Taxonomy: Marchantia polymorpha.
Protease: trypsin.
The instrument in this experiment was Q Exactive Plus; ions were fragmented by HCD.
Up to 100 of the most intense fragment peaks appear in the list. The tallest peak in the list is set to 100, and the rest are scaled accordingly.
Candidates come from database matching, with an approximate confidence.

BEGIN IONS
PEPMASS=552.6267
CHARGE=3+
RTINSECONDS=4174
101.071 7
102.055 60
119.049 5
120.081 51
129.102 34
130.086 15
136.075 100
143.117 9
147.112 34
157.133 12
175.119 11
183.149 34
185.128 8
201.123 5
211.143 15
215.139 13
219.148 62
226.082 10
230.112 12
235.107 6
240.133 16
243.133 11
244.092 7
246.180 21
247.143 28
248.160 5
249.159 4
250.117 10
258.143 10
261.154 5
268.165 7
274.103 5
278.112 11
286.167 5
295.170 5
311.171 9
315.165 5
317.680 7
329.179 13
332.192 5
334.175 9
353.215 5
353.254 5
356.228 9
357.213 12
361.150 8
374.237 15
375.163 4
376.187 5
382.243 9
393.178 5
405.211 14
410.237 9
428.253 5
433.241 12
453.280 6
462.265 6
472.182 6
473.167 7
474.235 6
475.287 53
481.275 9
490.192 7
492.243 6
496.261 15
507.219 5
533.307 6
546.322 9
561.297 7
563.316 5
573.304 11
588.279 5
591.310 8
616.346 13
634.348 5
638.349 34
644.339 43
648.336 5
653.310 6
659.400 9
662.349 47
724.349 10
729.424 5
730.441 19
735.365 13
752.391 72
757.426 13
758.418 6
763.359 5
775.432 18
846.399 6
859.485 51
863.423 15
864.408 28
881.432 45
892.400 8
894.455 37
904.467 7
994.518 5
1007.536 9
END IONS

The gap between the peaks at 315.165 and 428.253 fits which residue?
Subtraction gives 113.088, which matches the residue mass of leucine or isoleucine (L/I) (113.084).

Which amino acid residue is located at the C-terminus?
K = lysine.

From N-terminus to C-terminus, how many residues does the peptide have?
It contains 14 residues.

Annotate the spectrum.
- imm Q, 101.071
- a1, 102.055
- y1-H2O, 129.102
- y1-NH3, 130.086
- imm Y, 136.075
- y1, 147.112
- int AL-CO, 157.133
- int AL, 185.128
- int LE-CO, 215.139
- int EN-H2O, 226.082
- int TQ, 230.112
- int YA, 235.107
- b2-H2O, 240.133
- int LE, 243.133
- int EN, 244.092
- y2, 246.180
- int NY-CO, 250.117
- b2, 258.143
- int NY, 278.112
- int TQV-H2O, 311.171
- b3, 315.165
- int TQV, 329.179
- int GIY, 334.175
- y3-H2O, 356.228
- y3-NH3, 357.213
- y3, 374.237
- int YTQ-H2O, 375.163
- int YTQ, 393.178
- int GIYA, 405.211
- b4-H2O, 410.237
- b4, 428.253
- y4, 475.287
- int YTQV, 492.243
- int NYTQ, 507.219
- a5, 563.316
- b5-H2O, 573.304
- b5, 591.310
- y5, 638.349
- b6-H2O, 644.339
- b6, 662.349
- y6-NH3, 735.365
- y6, 752.391
- b7-H2O, 757.426
- b7, 775.432
- y7-H2O, 863.423
- y7-NH3, 864.408
- y7, 881.432
- b8, 904.467
- y8, 994.518

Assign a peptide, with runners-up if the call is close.
EKGIYALENYTQVK, 99%

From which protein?
Aldehyde dehydrogenase domain-containing protein (AXG93_3825s1230, A0A176W9A7), residues 529 to 542.